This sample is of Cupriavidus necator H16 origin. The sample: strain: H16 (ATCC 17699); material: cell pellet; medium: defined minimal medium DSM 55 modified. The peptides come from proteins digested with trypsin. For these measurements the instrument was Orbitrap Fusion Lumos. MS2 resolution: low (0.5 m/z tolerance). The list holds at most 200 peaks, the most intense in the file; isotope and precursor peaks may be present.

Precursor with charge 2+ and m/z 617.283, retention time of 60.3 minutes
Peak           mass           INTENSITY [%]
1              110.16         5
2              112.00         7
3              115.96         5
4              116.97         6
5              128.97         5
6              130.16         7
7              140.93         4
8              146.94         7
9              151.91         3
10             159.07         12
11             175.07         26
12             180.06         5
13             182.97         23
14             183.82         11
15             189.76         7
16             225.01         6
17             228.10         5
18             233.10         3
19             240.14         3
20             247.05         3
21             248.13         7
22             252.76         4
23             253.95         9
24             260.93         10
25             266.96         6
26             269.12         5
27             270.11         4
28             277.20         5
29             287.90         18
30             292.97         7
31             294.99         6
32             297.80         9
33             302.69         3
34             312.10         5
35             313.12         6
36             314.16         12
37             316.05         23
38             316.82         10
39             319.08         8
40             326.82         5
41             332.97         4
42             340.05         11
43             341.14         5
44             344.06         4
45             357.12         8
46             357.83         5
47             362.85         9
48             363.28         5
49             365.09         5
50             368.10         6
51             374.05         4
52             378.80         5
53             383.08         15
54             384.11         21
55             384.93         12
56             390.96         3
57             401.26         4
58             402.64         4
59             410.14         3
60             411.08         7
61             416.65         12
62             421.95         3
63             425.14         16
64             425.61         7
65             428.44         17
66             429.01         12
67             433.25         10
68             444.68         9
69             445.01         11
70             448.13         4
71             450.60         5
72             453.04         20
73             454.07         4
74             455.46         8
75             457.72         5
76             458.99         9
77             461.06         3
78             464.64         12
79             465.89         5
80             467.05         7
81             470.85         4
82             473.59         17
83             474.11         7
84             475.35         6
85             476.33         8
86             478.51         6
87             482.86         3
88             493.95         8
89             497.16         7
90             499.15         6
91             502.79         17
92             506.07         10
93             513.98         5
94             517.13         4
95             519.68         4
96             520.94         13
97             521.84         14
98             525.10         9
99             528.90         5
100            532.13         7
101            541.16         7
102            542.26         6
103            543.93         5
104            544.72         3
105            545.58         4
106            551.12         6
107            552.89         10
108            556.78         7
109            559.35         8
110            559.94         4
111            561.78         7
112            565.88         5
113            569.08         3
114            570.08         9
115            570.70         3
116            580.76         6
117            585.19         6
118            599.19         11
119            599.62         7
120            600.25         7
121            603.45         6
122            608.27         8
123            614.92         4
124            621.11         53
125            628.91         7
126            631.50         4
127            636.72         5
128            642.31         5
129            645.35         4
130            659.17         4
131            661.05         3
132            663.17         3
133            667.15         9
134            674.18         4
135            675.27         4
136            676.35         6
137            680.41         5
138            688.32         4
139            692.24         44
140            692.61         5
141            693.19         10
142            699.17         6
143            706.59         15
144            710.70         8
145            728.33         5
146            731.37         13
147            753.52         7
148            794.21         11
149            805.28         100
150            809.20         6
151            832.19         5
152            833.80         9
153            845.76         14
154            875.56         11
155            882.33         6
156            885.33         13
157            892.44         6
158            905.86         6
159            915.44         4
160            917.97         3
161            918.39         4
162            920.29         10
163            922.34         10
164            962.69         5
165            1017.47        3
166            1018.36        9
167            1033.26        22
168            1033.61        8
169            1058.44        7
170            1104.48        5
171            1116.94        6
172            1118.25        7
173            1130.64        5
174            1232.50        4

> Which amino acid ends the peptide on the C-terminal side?
Arginine (R)

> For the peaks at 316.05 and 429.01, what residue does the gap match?
The residue mass of leucine or isoleucine (L/I) is 113.08, which matches the gap of 112.96.

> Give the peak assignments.
805.28 (y(7)) | 621.11 (y(5)) | 692.24 (y(6)) | 175.07 (y(1)) | 316.05 (b(3)) | 182.97 (b(2)-H2O) | 429.01 (b(4)) | 552.89 (y(10)²⁺) | 506.07 (y(4)) | 608.27 (precursor-H2O²⁺) | 411.08 (b(4)-H2O) | 1104.48 (y(10)) | 728.33 (b(7)) | 674.18 (y(6)-H2O) | 918.39 (y(8))

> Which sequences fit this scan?
EADLLADDSER
Estimated probability: 99%

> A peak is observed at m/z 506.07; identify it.
Assignment for m/z 506.07: y(4), i.e. the last 4 residues (DSER), charge 1+.

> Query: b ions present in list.
b3, b4 and b7.

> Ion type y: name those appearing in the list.
y1, y4, y5, y6, y7, y8 and y10.

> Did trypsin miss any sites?
Count: 0.